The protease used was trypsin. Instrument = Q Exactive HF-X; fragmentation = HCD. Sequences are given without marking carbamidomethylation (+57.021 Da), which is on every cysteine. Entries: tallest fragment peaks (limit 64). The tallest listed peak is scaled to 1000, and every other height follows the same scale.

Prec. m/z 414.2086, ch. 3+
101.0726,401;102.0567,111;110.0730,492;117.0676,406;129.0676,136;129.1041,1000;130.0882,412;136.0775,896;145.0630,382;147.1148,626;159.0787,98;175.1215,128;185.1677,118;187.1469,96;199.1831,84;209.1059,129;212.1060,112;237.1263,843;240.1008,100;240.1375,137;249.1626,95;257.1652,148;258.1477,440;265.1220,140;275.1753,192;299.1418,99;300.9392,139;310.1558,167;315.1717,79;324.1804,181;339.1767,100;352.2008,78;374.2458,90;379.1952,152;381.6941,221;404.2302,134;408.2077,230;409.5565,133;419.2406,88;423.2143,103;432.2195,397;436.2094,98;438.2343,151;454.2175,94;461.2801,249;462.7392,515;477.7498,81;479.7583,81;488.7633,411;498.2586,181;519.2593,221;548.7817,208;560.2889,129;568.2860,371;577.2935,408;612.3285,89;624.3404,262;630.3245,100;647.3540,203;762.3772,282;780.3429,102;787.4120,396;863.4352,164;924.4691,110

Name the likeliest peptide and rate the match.
#1 SGTAHYYSVQK (confidence 99%)

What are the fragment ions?
m/z 129.1041: y(1)-H2O
m/z 136.0775: imm Y
m/z 147.1148: y(1)
m/z 462.7392: y(7)²⁺
m/z 110.0730: imm H
m/z 258.1477: y(2)-NH3
m/z 130.0882: y(1)-NH3
m/z 577.2935: y(10)²⁺
m/z 117.0676: a(2)
m/z 101.0726: imm Q
m/z 787.4120: y(6)
m/z 145.0630: b(2)
m/z 568.2860: y(10)-H2O²⁺
m/z 624.3404: y(5)
m/z 461.2801: y(4)
m/z 408.2077: precursor-H2O³⁺
m/z 548.7817: y(9)²⁺
m/z 275.1753: y(2)
m/z 498.2586: y(8)²⁺
m/z 310.1558: int TAH
m/z 257.1652: y(2)-H2O
m/z 209.1059: int AH
m/z 924.4691: y(7)
m/z 780.3429: b(7)
m/z 299.1418: b(4)-H2O
m/z 159.0787: int GT
m/z 374.2458: y(3)
m/z 315.1717: int SVQ

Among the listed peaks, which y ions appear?
y1, y2, y3, y4, y5, y6, y7, y8, y9 and y10.

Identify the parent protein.
Metalloregulator ArsR/SmtB family transcription factor (MX635_00145, A0AAW8R4X1, Carnobacterium divergens), residues 73 to 83 (other genes whose proteins hold it: 1).

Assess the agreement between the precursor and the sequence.
The theoretical m/z is 414.2034, which gives an error of +12.5 ppm.

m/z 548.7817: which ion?
m/z 548.7817 is assigned as y(9)²⁺, that is, the last 9 residues (TAHYYSVQK), charge 2+.